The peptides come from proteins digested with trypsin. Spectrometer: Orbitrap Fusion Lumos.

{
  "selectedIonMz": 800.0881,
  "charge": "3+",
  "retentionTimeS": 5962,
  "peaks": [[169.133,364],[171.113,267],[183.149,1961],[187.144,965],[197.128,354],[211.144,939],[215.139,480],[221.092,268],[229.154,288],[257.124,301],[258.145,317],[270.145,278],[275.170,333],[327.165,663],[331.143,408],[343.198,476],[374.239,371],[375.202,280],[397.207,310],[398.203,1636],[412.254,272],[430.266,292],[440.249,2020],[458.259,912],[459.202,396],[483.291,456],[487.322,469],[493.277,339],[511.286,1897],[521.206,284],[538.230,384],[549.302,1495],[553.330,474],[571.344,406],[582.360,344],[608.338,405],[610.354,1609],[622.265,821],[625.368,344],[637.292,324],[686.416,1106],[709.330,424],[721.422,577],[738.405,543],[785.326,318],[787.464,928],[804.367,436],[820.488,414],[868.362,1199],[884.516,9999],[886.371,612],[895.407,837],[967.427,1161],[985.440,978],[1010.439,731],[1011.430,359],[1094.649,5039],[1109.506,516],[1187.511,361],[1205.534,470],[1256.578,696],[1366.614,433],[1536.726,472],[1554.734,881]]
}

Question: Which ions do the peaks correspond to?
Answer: 169.133: internal VP-CO; 183.149: internal PI-CO; 197.128: internal VP; 211.144: internal PI; 221.092: internal YG; 257.124: internal QQ; 258.145: y2-NH3; 270.145: internal PTA; 275.170: y2; 331.143: b3; 374.239: y3; 398.203: internal PTAQ; 412.254: internal AQLV; 459.202: b4; 487.322: y4; 511.286: internal PTAQL; 608.338: internal PIPTAQ; 610.354: internal PTAQLV; 622.265: b5; 686.416: y6; 785.326: b6; 787.464: y7; 868.362: b7-H2O; 884.516: y8; 886.371: b7; 967.427: b8-H2O; 985.440: b8; 1094.649: y10; 1187.511: b10-H2O; 1205.534: b10

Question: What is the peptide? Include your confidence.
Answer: MAQQYYTVYGVPIPTAQLVQK, probability 99%

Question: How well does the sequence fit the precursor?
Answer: Error +0.9 ppm vs. calculated m/z 800.0874.

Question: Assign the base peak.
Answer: Assignment for m/z 884.516: y8, i.e. the last 8 residues (PTAQLVQK), charge 1+.

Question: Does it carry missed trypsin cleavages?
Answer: There are none.